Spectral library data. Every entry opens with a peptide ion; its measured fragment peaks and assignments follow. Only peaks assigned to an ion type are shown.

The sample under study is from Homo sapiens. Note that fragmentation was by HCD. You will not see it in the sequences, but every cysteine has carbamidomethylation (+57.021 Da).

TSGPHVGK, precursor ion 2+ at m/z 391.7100
110.071[39] imm. H
129.102[138] y1-H2O+
130.086[29] y1-NH3+
145.061[46] internal-SG
147.113[129] y1+
161.092[633] a2+
171.077[79] b2-H2O+
186.124[32] y2-H2O+
189.087[351] b2+
204.135[245] y2+
209.141[26] internal-HV-CO
220.635[29] y4++
228.098[147] b3-H2O+
235.119[75] internal-PH
237.135[69] internal-HV
292.140[183] internal-GPH
297.672[206] y6++
303.204[188] y3+
341.188[262] y7++
379.173[39] internal-SGPH
382.707[138] precursor-H2O++
422.254[40] y4-H2O+
440.262[139] y4+
537.316[292] y5+
579.286[40] b6+
594.339[999] y6+
636.312[41] b7+
681.368[527] y7+
Probability correct: 90%

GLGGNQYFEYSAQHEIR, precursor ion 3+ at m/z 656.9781
101.071[129] imm. Q
102.055[100] imm. E
110.071[82] imm. H
120.081[295] imm. F
136.075[503] imm. Y
143.118[999] a2+
158.092[96] y1-NH3+
171.113[334] b2+
175.119[117] y1+
228.134[101] b3+
229.094[85] internal-GGN
277.119[62] internal-FE
288.202[111] y2+
357.149[65] internal-GGNQ
502.250[134] y8++
554.304[131] y4+
566.771[77] y9++
640.300[472] y10++
721.835[170] y11++
753.392[130] y6+
777.353[92] y12-NH3++
785.863[63] y12++
840.434[169] y7+
871.404[85] y14++
899.911[276] y15++
1003.495[174] y8+
1132.535[134] y9+
1279.604[137] y10+
Probability correct: 99%

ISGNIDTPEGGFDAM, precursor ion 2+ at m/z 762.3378
120.082[374] imm. F
150.060[705] y1+
159.078[92] internal-EG-CO
187.073[104] internal-EG
199.110[64] internal-TP
201.125[95] b2+
205.099[53] internal-GF
221.097[365] y2+
227.104[141] internal-PE
259.106[195] internal-SGN
262.121[54] internal-GGF
263.104[150] internal-FD
284.126[109] internal-PEG
320.127[112] internal-GFD
334.142[65] internal-FDA
336.123[54] y3+
341.148[90] internal-PEGG
344.195[139] a4+
354.180[54] b4-H2O+
372.191[483] b4+
377.148[185] internal-GGFD
391.163[62] internal-EGGF
400.184[58] internal-GNID
457.281[148] a5+
468.249[99] b5-NH3+
485.276[224] b5+
579.225[70] y6-H2O+
583.278[56] b6-NH3+
597.234[68] y6+
600.304[183] b6+
603.246[999] internal-PEGGFD
683.342[217] b7-H2O+
684.330[211] b7-NH3+
701.352[288] b7+
805.322[137] y8-H2O+
823.335[933] y8+
924.385[101] y9+
927.448[71] b9+
1023.483[67] b11-H2O+
1041.489[106] b11+
1303.592[67] b13+
Probability correct: 99%